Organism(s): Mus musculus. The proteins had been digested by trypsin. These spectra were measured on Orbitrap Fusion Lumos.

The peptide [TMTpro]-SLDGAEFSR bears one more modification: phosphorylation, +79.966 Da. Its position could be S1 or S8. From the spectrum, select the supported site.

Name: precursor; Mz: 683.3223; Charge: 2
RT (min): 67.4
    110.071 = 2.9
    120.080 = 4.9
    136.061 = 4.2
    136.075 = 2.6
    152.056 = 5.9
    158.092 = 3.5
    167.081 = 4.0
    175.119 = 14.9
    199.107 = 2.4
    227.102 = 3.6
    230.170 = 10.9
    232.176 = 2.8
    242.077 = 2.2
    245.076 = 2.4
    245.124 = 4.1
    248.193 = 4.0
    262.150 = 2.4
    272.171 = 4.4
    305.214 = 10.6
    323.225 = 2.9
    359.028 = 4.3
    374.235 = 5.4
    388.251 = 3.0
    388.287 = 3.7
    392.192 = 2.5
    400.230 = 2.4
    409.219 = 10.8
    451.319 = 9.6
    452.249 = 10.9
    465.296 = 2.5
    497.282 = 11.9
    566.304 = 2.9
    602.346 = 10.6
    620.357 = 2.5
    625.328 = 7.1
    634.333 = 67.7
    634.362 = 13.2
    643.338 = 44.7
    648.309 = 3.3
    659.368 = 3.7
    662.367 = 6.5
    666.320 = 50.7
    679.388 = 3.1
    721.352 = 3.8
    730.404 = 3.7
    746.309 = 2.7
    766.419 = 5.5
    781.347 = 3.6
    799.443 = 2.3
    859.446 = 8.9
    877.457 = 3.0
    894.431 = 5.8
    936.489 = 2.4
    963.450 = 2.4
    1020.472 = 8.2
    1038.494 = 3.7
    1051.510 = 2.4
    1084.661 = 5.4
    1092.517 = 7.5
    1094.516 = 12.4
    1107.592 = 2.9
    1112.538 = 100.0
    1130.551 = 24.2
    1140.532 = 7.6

y3+ at 409.219, y6+ at 666.320 and y8+ at 894.431 can be explained by S1 but not by S8. The peptide is [TMTpro]-S[Phospho]LDGAEFSR, with the modification on S1.

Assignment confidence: 0.99
Fragment matches: 120.080 imm(F); 158.092 y1-NH3+; 175.119 y1+; 245.124 y2-NH3+; 262.150 y2+; 305.214 tag ion; 392.192 y3-NH3+; 409.219 y3+; 602.346 b3-H3PO4+; 634.333 parent-H3PO4++; 648.309 y6-H2O+; 659.368 b4-H3PO4+; 666.320 y6+; 730.404 b5-H3PO4+; 781.347 y7+; 859.446 b6-H3PO4+; 894.431 y8+